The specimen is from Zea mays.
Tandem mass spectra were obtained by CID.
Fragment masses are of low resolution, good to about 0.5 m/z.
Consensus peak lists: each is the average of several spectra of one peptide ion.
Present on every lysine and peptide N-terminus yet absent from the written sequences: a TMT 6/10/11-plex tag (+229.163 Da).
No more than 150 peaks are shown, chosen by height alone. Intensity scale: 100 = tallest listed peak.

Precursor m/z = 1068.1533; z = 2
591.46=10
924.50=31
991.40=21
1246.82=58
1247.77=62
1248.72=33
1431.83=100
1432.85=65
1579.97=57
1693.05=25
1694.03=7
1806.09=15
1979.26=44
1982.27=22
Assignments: y5 591.46 | y11 1431.83 | b7 1247.77 | b13^2+ 924.50 | b7 isotope 1248.72 | y11 isotope 1432.85
First choice: TLLFGEKPVTVFGIR [0.90]
Chemical formula: C96[13C]8H169N21[15N]2O24 | Matched intensity: 55% | Bond coverage: 4 of 14 | Protein: Glyceraldehyde-3-phosphate dehydrogenase 2, cytosolic (GAPC2, Q09054) | Order not fixed by the main ion series: T1-F4, G5-K7, P8-T10, V11-G13, I14-R15